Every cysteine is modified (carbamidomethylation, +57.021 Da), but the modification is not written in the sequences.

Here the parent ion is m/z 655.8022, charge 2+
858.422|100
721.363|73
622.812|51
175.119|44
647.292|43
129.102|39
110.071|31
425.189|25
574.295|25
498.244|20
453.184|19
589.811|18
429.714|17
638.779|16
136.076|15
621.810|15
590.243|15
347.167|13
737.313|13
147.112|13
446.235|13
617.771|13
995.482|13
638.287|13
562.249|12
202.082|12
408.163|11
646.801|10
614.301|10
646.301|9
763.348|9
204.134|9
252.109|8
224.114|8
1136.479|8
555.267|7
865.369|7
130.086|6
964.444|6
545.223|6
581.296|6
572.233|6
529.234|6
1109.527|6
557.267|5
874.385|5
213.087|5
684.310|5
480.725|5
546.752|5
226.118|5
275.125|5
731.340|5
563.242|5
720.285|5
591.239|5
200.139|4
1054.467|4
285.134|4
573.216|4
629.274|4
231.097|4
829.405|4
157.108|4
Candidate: SNNHHFQVGDR [0.99]
Chemical formula: C54H79N21O18
Theoretical neutral mass: 1309.5912 Da
Precursor error: -1.0 ppm
Backbone bonds with an ion: 8 of 10
Termini: one end was not made by the enzyme
Fragment assignments: H immonium 110.07 | y1-H2O 157.11 | y1 175.12 | b2 202.08 | int. NH-CO 224.11 | int. NH 252.11 | int. HH 275.13 | int. HF 285.13 | y3 347.17 | a4 425.19 | y7++ 429.71 | y4 446.24 | b4 453.18 | y8++ 498.24 | y9-NH3++ 546.75 | y9++ 555.27 | y5-NH3 557.27 | a5 562.25 | b5-H2O 572.23 | b5-NH3 573.22 | y5 574.30 | b5 590.24 | p-H2O++ 646.80 | p-NH3++ 647.29 | b6-NH3 720.29 | y6 721.36 | b6 737.31 | y7 858.42 | b7 865.37 | b8 964.44 | y8 995.48 | y9 1109.53 | b10 1136.48

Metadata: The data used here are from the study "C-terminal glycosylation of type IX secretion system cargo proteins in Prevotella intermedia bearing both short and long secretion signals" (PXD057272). Sample origin: Prevotella intermedia ATCC 25611 = DSM 20706. The proteins were cleaved with trypsin. Acquired on Orbitrap Fusion Lumos.